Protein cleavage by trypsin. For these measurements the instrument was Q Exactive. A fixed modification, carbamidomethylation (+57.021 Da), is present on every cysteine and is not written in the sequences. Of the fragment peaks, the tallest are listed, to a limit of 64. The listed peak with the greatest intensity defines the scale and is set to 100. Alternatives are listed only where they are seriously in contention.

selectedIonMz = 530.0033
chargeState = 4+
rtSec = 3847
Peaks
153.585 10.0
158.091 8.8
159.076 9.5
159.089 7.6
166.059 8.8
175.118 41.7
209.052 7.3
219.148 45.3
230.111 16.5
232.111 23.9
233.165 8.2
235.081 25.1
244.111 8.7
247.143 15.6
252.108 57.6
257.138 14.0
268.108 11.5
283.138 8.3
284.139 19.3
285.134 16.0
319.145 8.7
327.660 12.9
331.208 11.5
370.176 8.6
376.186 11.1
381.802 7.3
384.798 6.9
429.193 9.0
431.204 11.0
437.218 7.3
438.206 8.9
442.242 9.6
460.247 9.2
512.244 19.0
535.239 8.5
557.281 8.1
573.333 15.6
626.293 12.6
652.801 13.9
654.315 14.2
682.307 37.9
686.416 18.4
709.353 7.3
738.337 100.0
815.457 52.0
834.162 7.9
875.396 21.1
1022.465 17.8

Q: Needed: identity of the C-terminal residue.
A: Arginine (R)

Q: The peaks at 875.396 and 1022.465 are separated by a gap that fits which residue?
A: It works out to 147.069, which fits phenylalanine (F) (residue mass 147.068).

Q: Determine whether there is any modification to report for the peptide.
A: Modifications to report: none.

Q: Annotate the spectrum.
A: 175.118 y(1); 512.244 y(4); 738.337 y(6); 875.396 y(7); 438.206 y(7)++; 1022.465 y(8); 626.293 y(10)++; 252.108 b(2); 535.239 b(4); 682.307 b(5); 158.091 y(1)-NH3; 429.193 y(7)-H2O++; 652.801 y(11)-H2O++; 235.081 b(2)-NH3; 654.315 a(5); 230.111 TQ internal; 257.138 FH-CO internal; 284.139 PW internal; 285.134 FH internal; 431.204 PWF internal; 159.089 Imm-W

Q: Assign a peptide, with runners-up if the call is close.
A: NHPWFLATQFHPEYSSR (prob. 0.99)

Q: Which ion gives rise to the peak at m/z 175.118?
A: The ion y(1) gives the peak at m/z 175.118; it corresponds to the last residue (R), charge 1+.

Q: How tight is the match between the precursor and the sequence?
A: Theory gives m/z 530.0052; the error is then -3.5 ppm.